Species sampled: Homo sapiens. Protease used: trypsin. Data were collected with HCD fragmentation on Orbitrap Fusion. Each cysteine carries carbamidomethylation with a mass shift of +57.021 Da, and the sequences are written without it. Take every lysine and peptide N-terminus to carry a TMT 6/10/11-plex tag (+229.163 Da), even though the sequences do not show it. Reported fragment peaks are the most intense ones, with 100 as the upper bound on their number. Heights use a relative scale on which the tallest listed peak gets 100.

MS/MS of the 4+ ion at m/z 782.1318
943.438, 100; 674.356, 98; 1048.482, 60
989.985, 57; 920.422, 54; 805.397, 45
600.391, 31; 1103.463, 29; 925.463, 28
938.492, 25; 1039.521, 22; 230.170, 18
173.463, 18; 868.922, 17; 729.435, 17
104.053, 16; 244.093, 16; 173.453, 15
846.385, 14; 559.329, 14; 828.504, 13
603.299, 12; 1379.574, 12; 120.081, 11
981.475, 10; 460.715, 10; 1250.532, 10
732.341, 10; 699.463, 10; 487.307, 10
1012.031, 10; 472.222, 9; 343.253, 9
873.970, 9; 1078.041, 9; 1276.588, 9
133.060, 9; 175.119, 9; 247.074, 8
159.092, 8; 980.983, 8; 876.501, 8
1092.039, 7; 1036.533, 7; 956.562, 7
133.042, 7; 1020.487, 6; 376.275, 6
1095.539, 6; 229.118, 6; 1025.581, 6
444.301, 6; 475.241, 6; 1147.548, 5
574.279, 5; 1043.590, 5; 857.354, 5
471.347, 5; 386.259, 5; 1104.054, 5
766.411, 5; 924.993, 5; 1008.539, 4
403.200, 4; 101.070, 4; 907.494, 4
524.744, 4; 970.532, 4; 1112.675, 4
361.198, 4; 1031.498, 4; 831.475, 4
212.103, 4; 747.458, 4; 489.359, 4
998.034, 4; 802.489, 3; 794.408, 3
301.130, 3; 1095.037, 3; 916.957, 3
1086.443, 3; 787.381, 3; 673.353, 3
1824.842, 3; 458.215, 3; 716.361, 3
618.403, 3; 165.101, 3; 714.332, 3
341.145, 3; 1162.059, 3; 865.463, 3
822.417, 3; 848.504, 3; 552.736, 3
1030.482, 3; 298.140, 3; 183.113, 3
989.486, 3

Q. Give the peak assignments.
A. 175.119 y1 +R; 361.198 y2 +W; 475.241 y3 +N; 603.299 y4 +Q; 732.341 y5 +E; 846.385 y6 +N; 943.438 y7 +P; 472.222 y7^2; 1103.463 y8 +C; 1250.532 y9 +F; 1379.574 y10 +E; 868.922 y11^2 +K; 925.463 y12^2 +L; 989.985 y13^2 +E; 1039.521 y14^2 +V; 343.253 b1 +I; 444.301 b2 +T; 559.329 b3 +D; 674.356 b4 +D; 805.397 b5 +M; 920.422 b6 +D; 1048.482 b7 +Q; 1147.548 b8 +V; 1276.588 b9 +E; 873.970 b11^2 +LK; 938.492 b12^2 +E; 1012.031 b13^2 +F; 1092.039 b14^2 +C; 458.215 y3-NH3; 714.332 y5-H2O; 1086.443 y8-NH3; 916.957 y12-NH3^2; 980.983 y13-H2O^2; 981.475 y13-NH3^2; 1095.037 y15-NH3^2; 787.381 b5-H2O; 865.463 b11-NH3^2; 1020.487 a7; 212.103 internal PN; 229.118 internal VE; 244.093 internal DQ; 247.074 internal DM; 301.130 internal NW; 341.145 internal PNE; 471.347 internal LK; 487.307 internal KE; 600.391 internal ELK; 699.463 internal VELK; 729.435 internal ELKE; 747.458 internal LKEF; 794.408 internal KEFC; 101.070 imm Q; 104.053 imm M; 120.081 imm F; 133.042 imm C(cam); 159.092 imm W; 230.170 intact tag; 1095.539 y15-NH3^2 M+1

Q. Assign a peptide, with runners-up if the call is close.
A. {"ITDDMDQVELKEFCPNEQNWR": "99%"}

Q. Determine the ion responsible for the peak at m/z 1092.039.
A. The signal at m/z 1092.039 is annotated b14^2: the first 14 residues (ITDDMDQVELKEFC), charge 2+.

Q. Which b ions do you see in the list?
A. b1, b2, b3, b4, b5, b6, b7, b8, b9, b11, b12, b13 and b14.